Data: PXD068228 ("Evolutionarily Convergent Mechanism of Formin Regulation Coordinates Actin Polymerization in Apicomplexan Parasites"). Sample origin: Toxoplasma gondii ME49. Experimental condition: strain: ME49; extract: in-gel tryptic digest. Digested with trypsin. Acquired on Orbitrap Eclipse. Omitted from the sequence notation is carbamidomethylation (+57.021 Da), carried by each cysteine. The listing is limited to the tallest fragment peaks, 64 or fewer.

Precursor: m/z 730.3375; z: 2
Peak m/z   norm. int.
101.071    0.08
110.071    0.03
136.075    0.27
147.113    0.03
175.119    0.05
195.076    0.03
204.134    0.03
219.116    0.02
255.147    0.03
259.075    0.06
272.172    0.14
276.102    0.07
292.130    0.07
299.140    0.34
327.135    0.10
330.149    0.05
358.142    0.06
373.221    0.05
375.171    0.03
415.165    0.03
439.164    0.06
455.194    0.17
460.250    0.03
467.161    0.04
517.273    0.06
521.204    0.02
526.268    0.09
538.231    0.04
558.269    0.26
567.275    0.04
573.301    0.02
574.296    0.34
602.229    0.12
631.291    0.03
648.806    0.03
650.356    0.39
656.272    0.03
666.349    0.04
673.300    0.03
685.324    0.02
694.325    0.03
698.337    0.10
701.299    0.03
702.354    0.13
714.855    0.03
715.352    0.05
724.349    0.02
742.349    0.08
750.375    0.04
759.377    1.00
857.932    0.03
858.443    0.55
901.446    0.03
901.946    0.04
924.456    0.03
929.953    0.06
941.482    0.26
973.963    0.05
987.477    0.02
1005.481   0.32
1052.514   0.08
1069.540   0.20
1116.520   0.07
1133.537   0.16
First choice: YYQM(ox)VGQGGSTPR
P(correct): 99%
Monoisotopic mass: 1458.6562 Da
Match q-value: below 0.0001
Source protein: WW domain protein (TGME49_306220, A0A125YQ80)
Position in protein: 429-441
Organism: Toxoplasma gondii
Residues the ladder does not order: none
Labelled peaks:
101.071 → Q immonium
136.075 → Y immonium
175.119 → y1
255.147 → y2-17
272.172 → y2
276.102 → int. QM(ox)
292.130 → int. YQ
299.140 → a2
327.135 → b2
373.221 → y3
375.171 → int. QM(ox)V
439.164 → int. YQM(ox)
455.194 → b3
460.250 → y4
517.273 → y5
538.231 → b4-64
558.269 → y11-18^2+
567.275 → y11^2+
574.296 → y6
602.229 → b4
648.806 → y12^2+
673.300 → a5
685.324 → y7-17
694.325 → b6-64
698.337 → precursor-64^2+
701.299 → b5
702.354 → y7
742.349 → y8-17
759.377 → y8
858.443 → y9
941.482 → y10-64
987.477 → y10-18
1005.481 → y10
1069.540 → y11-64
1116.520 → y11-17
1133.537 → y11